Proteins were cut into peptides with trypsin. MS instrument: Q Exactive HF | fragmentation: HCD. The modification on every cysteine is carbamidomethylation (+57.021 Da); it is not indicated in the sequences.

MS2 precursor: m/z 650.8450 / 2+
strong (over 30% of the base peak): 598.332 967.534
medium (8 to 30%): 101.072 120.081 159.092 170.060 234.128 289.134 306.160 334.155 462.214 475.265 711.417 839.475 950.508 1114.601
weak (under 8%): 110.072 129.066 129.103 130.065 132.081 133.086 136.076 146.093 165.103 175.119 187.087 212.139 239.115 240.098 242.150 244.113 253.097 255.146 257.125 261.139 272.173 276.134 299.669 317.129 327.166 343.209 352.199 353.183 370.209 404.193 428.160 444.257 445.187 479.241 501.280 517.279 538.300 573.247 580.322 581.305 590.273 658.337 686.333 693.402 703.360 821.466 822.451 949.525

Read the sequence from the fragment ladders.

The precursor at m/z 650.8450 with charge 2+ has a neutral mass of 1299.675 Da.

Take water plus a proton (19.018) as the start and read the y series from the C-terminus:
y1 175.119: +156.101 = R
y2 272.173: +97.054 = P
y3 343.209: +71.036 = A
y4 444.257: +101.048 = T
y5 501.280: +57.023 = G
y6 598.332: +97.052 = P
y7 711.417: +113.085 = L/I
y8 839.475: +128.058 = Q
y9 967.534: +128.059 = Q
y10 1114.601: +147.067 = F
Beyond the last y ion, up to the whole peptide (MH+): 186.08 = W

With a proton (1.007) as the starting point, the b ladder from the N-terminus reads:
b2 334.155: +333.148 = a gap consistent with F + W
b3 462.214: +128.059 = Q
b4 590.273: +128.059 = Q
b5 703.360: +113.087 = L/I

The matching peptide is WFQQLPGTAPR; 1299.672 Da is its calculated mass. The ladders do not distinguish L from I.

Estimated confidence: 0.99
Fragment ions:
101.072,imm Q
120.081,imm F
159.092,imm W
175.119,y(1)
242.150,internal QL
255.146,y(2)-NH3
257.125,internal QQ
272.173,y(2)
276.134,internal FQ
299.669,y(6)^2
306.160,a(2)
327.166,internal PGTA
334.155,b(2)
343.209,y(3)
370.209,internal QQL
404.193,internal FQQ
444.257,y(4)
445.187,b(3)-NH3
462.214,b(3)
475.265,y(9)-H2O^2
501.280,y(5)
517.279,internal FQQL
573.247,b(4)-NH3
580.322,y(6)-H2O
581.305,y(6)-NH3
590.273,b(4)
598.332,y(6)
686.333,b(5)-NH3
693.402,y(7)-H2O
703.360,b(5)
711.417,y(7)
821.466,y(8)-H2O
822.451,y(8)-NH3
839.475,y(8)
949.525,y(9)-H2O
950.508,y(9)-NH3
967.534,y(9)
1114.601,y(10)